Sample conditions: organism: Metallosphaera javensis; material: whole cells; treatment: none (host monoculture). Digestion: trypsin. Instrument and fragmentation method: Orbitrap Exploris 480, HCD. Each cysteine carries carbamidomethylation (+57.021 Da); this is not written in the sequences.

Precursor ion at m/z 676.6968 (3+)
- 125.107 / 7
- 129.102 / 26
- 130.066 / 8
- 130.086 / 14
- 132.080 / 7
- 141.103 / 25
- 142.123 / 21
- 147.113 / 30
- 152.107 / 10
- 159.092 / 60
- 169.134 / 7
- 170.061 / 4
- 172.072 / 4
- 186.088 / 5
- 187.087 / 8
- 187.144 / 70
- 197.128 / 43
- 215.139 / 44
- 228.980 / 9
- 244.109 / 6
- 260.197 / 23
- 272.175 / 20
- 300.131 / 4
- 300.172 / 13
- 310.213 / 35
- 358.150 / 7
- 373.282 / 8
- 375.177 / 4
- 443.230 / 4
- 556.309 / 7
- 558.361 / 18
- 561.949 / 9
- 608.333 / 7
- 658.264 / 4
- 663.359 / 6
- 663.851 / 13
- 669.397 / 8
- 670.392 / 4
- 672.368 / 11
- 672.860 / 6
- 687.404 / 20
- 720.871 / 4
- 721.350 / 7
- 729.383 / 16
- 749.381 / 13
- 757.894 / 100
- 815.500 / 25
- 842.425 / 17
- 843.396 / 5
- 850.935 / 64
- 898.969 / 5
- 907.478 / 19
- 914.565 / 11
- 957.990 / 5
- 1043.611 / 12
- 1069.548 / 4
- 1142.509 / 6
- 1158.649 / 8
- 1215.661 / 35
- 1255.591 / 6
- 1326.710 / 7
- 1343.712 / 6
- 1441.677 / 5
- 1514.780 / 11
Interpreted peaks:
| m/z | ion |
|---|---|
| 129.102 | y1-H2O |
| 130.086 | y1-NH3 |
| 147.113 | y1 |
| 159.092 | W immonium |
| 172.072 | int. GN |
| 186.088 | int. QG |
| 187.144 | y3^2 |
| 197.128 | b2-H2O |
| 215.139 | b2 |
| 244.109 | int. WG |
| 260.197 | y2 |
| 272.175 | int. LW-CO |
| 300.131 | int. GNQ |
| 300.172 | int. LW |
| 310.213 | b3-H2O |
| 358.150 | int. WGN |
| 373.282 | y3 |
| 558.361 | y5 |
| 608.333 | y11^2 |
| 663.359 | y12-H2O^2 |
| 663.851 | y12-NH3^2 |
| 669.397 | y6-H2O |
| 672.368 | y12^2 |
| 687.404 | y6 |
| 720.871 | y13-NH3^2 |
| 729.383 | y13^2 |
| 749.381 | y14-NH3^2 |
| 757.894 | y14^2 |
| 815.500 | y7 |
| 842.425 | y15-NH3^2 |
| 850.935 | y15^2 |
| 898.969 | y16-NH3^2 |
| 907.478 | y16^2 |
| 914.565 | y8 |
| 1043.611 | y9 |
| 1215.661 | y11 |
| 1343.712 | y12 |
| 1514.780 | y14 |
Top hit: LTLWGNQGDEVKEGQIIK (confidence 0.99)
Elemental formula: C90H146N24O29; Calculated monoisotopic mass: 2027.0688 Da; Bond coverage: 14 of 17; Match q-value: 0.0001; Residues the ladder does not order: L1-T2, G8-D9, G14-Q15